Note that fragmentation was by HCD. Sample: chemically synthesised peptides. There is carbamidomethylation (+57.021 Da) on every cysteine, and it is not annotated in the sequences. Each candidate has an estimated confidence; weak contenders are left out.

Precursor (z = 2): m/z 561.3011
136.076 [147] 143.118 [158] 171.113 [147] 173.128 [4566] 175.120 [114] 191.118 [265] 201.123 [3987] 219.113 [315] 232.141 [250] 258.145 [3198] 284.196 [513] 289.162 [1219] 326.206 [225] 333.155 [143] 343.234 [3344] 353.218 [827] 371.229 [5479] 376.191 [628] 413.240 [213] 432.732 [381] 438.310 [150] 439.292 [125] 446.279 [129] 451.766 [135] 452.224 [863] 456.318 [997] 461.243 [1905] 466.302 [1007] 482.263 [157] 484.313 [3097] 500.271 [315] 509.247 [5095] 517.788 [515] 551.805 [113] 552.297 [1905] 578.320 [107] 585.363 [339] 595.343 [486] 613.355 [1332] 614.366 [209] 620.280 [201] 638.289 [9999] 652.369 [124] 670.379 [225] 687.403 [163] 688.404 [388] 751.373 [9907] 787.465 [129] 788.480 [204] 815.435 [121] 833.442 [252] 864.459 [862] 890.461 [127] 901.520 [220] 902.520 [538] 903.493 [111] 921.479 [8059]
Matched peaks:
175.12	y1+
232.14	y2+
289.16	y3+
452.22	y4+
509.25	y5+
638.29	y6+
751.37	y7+
376.19	y7++
864.46	y8+
432.73	y8++
921.48	y9+
461.24	y9++
517.79	y10++
201.12	b2+
258.15	b3+
371.23	b4+
484.31	b5+
613.36	b6+
670.38	b7+
833.44	b8+
890.46	b9+
620.28	y6-H2O+
353.22	b4-H2O+
466.30	b5-H2O+
595.34	b6-H2O+
652.37	b7-H2O+
815.44	b8-H2O+
173.13	a2+
343.23	a4+
456.32	a5+
585.36	a6+
552.30	p-H2O++
143.12	LG-CO internal
171.11	LG internal
284.20	LGL internal
413.24	GLIE internal
136.08	Y immonium
Proposed peptide: SLGLIEGYGGR
Match probability: 99%
Mods: none
Chemical formula: C49H80N14O16
Calculated mass: 1120.5877 Da
Backbone bonds with an ion: 10 of 10
Neutral mass: 1120.588 Da
Stretches of unproven order: none